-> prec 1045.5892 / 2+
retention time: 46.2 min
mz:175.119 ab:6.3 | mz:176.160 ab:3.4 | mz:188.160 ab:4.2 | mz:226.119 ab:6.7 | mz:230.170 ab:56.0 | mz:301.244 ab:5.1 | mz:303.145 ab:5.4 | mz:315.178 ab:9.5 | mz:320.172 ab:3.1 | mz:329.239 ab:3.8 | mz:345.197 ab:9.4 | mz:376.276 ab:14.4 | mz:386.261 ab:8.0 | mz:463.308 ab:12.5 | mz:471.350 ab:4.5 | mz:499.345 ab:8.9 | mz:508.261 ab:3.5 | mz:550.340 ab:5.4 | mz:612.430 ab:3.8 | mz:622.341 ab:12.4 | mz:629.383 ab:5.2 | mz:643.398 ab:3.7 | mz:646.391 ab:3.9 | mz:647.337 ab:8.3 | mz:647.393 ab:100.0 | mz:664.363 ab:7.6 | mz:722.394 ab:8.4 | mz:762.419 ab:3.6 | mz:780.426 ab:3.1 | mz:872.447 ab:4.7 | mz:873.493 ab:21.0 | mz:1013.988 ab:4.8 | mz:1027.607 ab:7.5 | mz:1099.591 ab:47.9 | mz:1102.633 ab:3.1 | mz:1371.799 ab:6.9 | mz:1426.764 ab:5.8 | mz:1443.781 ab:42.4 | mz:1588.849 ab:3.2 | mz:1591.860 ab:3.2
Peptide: (tmt)-DYRPQVGVIADPSSK(tmt), almost certain
Error: +3.1 ppm
Intensity explained: 68%
Taxon: Mus musculus
Order not fixed by the main ion series: P4-V6, G7-A10
Ions assigned:
mz:175.119 ab:6.3 "unassigned" | mz:176.160 ab:3.4 "unassigned" | mz:188.160 ab:4.2 "unassigned" | mz:226.119 ab:6.7 "int PQ" | mz:230.170 ab:56.0 "cleaved tag" | mz:301.244 ab:5.1 "unassigned" | mz:303.145 ab:5.4 "unassigned" | mz:315.178 ab:9.5 "unassigned" | mz:320.172 ab:3.1 "int YR" | mz:329.239 ab:3.8 "unassigned" | mz:345.197 ab:9.4 "b1" | mz:376.276 ab:14.4 "y1" | mz:386.261 ab:8.0 "unassigned" | mz:463.308 ab:12.5 "y2" | mz:471.350 ab:4.5 "unassigned" | mz:499.345 ab:8.9 "unassigned" | mz:508.261 ab:3.5 "b2" | mz:550.340 ab:5.4 "y3" | mz:612.430 ab:3.8 "unassigned" | mz:622.341 ab:12.4 "unassigned" | mz:629.383 ab:5.2 "y4-18" | mz:643.398 ab:3.7 "unassigned" | mz:646.391 ab:3.9 "unassigned" | mz:647.337 ab:8.3 "b3-17" | mz:647.393 ab:100.0 "y4" | mz:664.363 ab:7.6 "b3" | mz:722.394 ab:8.4 "b11^2" | mz:762.419 ab:3.6 "y5" | mz:780.426 ab:3.1 "unassigned" | mz:872.447 ab:4.7 "b5-17" | mz:873.493 ab:21.0 "y14^2" | mz:1013.988 ab:4.8 "unassigned" | mz:1027.607 ab:7.5 "y8-18" | mz:1099.591 ab:47.9 "unassigned" | mz:1102.633 ab:3.1 "y9" | mz:1371.799 ab:6.9 "unassigned" | mz:1426.764 ab:5.8 "b11-17" | mz:1443.781 ab:42.4 "b11" | mz:1588.849 ab:3.2 "unassigned" | mz:1591.860 ab:3.2 "unassigned"

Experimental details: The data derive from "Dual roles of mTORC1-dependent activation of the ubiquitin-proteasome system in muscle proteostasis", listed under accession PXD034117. The origin of the sample is Mus musculus. Experimental condition: material: skeletal muscle. Proteolysis: trypsin. Acquired on Q Exactive HF.